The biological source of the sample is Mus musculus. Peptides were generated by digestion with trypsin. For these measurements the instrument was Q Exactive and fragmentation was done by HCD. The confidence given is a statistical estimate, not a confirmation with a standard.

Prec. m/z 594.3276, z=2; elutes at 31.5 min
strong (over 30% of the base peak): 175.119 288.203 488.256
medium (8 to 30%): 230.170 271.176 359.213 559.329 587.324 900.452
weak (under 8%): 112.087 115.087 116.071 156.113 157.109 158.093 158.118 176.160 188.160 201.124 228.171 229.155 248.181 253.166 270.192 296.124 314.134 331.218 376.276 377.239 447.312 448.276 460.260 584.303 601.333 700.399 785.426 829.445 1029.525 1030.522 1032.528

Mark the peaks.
{"y1 +R": 175.12, "y2 +L": 288.20, "y5 +PTD": 601.33, "y6 +V": 700.40, "y7 +E": 829.45, "b1 +[+229.1629]-E": 359.21, "b2 +E": 488.26, "b3 +V": 587.32, "b5 +PT": 785.43, "b6 +D": 900.45, "y1-H2O": 157.11, "y1-NH3": 158.09, "y2-H2O": 270.19, "y2-NH3": 271.18, "y5-NH3": 584.30, "a1": 331.22, "a2": 460.26, "a3": 559.33, "internal PTD-H2O": 296.12, "internal PTD": 314.13, "Imm-R-NH3": 112.09, "tag ion": 230.17}

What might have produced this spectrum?
[+229.1629]-EEVPTDLR - 99%